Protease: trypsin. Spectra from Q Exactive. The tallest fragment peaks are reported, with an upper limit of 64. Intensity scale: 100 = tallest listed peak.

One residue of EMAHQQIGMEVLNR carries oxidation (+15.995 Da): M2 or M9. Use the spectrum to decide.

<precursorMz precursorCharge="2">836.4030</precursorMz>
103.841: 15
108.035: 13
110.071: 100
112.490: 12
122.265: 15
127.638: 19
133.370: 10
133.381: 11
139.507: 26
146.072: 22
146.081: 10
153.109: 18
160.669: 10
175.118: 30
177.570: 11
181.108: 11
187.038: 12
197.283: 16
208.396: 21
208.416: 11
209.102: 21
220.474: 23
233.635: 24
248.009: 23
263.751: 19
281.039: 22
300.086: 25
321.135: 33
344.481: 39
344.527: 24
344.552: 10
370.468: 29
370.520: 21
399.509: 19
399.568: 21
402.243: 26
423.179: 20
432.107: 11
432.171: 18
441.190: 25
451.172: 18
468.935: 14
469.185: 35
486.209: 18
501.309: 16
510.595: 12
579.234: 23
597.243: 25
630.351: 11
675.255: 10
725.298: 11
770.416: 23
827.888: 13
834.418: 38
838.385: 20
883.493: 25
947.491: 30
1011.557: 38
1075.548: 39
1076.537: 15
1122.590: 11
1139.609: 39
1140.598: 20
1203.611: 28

The observation of b4 at 469.185, y7 at 834.418 and y9 at 1075.548 is consistent with M9 and inconsistent with M2. It is on M9, making the peptide EMAHQQIGM(ox)EVLNR.

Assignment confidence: 0.99
Peak annotations: 110.07 -> Imm-H, 175.12 -> y1, 402.24 -> y3, 441.19 -> a4, 451.17 -> b4-H2O, 469.19 -> b4, 501.31 -> y4, 579.23 -> b5-H2O, 597.24 -> b5, 630.35 -> y5, 725.30 -> b6, 770.42 -> y7-CH4SO, 827.89 -> parent-NH3++, 834.42 -> y7, 838.39 -> b7, 883.49 -> y8-CH4SO, 947.49 -> y8, 1011.56 -> y9-CH4SO, 1075.55 -> y9, 1139.61 -> y10-CH4SO, 1203.61 -> y10